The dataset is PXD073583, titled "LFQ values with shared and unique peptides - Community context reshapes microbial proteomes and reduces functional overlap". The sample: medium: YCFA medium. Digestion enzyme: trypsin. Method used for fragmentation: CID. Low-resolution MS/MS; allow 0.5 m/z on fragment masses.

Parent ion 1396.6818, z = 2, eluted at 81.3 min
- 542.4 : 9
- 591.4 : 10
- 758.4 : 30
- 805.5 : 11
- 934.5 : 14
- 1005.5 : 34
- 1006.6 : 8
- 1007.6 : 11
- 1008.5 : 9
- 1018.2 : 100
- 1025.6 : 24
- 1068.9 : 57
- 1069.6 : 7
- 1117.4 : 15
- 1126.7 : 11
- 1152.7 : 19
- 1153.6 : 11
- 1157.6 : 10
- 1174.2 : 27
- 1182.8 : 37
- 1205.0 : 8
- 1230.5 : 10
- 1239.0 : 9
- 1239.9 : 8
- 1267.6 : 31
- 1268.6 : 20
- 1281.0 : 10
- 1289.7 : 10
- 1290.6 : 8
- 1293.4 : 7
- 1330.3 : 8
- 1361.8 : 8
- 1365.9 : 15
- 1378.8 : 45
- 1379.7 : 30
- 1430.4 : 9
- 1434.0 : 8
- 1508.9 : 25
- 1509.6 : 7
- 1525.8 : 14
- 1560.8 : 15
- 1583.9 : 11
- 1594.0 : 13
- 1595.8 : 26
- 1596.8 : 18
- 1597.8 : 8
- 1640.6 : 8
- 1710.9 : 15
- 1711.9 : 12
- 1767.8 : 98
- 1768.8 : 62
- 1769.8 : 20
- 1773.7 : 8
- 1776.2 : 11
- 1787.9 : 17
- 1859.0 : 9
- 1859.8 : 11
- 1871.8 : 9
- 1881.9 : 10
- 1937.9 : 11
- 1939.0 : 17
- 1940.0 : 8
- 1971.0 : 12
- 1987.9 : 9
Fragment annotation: 591.4 (y(5)); 805.5 (y(7) +DV); 934.5 (y(8) +E); 1005.5 (y(9) +A); 1152.7 (y(10) +F); 1267.6 (y(11) +D); 1595.8 (y(14) +SLQ); 1710.9 (y(15) +D); 1767.8 (y(16) +G); 1937.9 (y(18) +GL); 1018.2 (y(19)^2+ +P); 1068.9 (y(20)^2+ +T); 1182.8 (y(22)^2+ +ID); 1289.7 (y(24)^2+ +TI); 542.4 (b(5)); 758.4 (b(7) +DT); 1025.6 (b(10) +PGL); 1525.8 (b(15)); 1640.6 (b(16) +D); 1787.9 (b(17) +F); 1859.0 (b(18) +A); 1987.9 (b(19) +E); 1007.6 (b(10)-H2O); 1971.0 (b(19)-NH3); 1508.9 (y(13) or b(15)-NH3); 1006.6 (y(9) iso1); 1008.5 (b(10)-H2O iso1); 1153.6 (y(10) iso1); 1268.6 (y(11) iso1); 1596.8 (y(14) iso1); 1711.9 (y(15) iso1); 1768.8 (y(16) iso1); 1859.8 (b(18) iso1)
Top hit: DVTIIDTPGLGDSLQDFAEDVEMALK
How sure: very high
Modified residues: none | Formula: C121H194N28O45S | Calculated monoisotopic mass: 2791.3474 Da | Share of listed intensity explained: 67% | Bond coverage: 15 of 25 | From protein: Dynamin family protein (SAMN02745229_01128, A0A1M5WQX2) | Location: 154-179 | Measured neutral mass: 2791.349 Da | Order not fixed by the main ion series: D1-V2, T3-I4, G9-L10, S13-Q15, D20-V21, E22-K26